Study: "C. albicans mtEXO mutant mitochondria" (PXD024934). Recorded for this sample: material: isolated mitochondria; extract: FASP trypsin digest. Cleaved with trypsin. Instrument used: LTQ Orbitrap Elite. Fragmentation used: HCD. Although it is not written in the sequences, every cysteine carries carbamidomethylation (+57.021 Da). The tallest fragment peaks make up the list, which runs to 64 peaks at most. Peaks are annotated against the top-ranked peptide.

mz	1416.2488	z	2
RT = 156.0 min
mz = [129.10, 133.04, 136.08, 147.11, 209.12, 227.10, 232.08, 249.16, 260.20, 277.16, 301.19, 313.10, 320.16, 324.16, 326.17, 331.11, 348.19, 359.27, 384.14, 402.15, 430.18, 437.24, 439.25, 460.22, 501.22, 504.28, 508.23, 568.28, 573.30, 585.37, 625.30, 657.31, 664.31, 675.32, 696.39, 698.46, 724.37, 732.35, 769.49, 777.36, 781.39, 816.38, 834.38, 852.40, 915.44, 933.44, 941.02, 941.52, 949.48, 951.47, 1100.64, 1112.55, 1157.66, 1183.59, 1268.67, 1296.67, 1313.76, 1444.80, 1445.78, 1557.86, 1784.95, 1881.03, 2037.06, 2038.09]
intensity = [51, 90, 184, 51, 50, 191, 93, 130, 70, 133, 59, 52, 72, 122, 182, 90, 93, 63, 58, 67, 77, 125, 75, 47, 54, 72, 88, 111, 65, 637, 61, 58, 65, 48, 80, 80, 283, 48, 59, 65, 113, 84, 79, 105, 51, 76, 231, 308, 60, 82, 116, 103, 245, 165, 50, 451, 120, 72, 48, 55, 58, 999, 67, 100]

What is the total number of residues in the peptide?
Number of residues: 27.

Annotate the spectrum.
147.11 is y1, 260.20 is y2, 359.27 is y3, 585.37 is y5, 698.46 is y6, 769.49 is y7, 1100.64 is y10, 1157.66 is y11, 1313.76 is y13, 1444.80 is y14, 1881.03 is y18, 941.02 is y18 2+, 277.16 is b2, 348.19 is b3, 508.23 is b4, 852.40 is b8, 951.47 is b9, 129.10 is y1-H2O, 777.36 is b7-H2O, 834.38 is b8-H2O, 249.16 is a2, 227.10 is internal-PE, 232.08 is internal-AC, 324.16 is internal-PPE, 326.17 is internal-PEV, 437.24 is internal-PPEI, 568.28 is internal-PPEIM, 625.30 is internal-PPEIMG, 133.04 is immonium C(cam), 136.08 is immonium Y, 941.52 is y18 2+ M+1

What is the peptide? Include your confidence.
#1 YIACSTVGVPPEIMGVGPAYAIPEVLK	99%